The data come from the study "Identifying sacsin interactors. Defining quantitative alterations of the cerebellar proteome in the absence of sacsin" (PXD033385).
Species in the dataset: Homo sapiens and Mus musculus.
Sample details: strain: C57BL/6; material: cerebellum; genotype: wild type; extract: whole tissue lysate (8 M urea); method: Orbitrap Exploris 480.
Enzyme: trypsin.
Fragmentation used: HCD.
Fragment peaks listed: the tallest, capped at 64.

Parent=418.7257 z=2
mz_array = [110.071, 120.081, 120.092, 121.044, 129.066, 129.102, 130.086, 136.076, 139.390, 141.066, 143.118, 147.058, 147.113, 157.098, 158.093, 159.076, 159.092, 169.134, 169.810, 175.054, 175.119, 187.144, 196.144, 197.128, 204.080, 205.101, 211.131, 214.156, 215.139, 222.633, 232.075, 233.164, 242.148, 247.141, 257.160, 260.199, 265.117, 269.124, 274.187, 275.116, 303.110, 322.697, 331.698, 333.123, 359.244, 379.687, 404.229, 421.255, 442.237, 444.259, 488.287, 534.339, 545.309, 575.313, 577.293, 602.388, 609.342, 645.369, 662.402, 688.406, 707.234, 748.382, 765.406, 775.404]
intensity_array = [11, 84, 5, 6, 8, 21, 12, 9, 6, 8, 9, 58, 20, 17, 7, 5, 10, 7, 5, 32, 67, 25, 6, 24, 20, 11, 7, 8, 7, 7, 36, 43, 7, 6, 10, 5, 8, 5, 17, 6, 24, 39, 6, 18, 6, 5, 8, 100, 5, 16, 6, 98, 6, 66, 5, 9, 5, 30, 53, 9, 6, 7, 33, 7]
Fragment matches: 175.12 [y1] | 274.19 [y2] | 421.26 [y3] | 534.34 [y4] | 662.40 [y5] | 765.41 [y6] | 175.05 [b2] | 303.11 [b3] | 158.09 [y1-NH3] | 257.16 [y2-NH3] | 404.23 [y3-NH3] | 645.37 [y5-NH3] | 748.38 [y6-NH3] | 147.06 [a2] | 275.12 [a3] | 204.08 [internal-CQ-CO] | 214.16 [internal-QI-CO] | 232.08 [internal-CQ] | 242.15 [internal-QI] | 247.14 [internal-FV] | 488.29 [internal-QIFV] | 120.08 [Imm-F]
Peptide: ACQIFVR
ID confidence: secure, 99%
Alternative assignments: n/a
Molecular formula: C37H61N11O9S
Calculated monoisotopic mass: 835.4374 Da
Explained intensity: 58%
Backbone bonds with an ion: 6 of 6
Precursor neutral mass: 835.437 Da
Residues the ladder does not order: none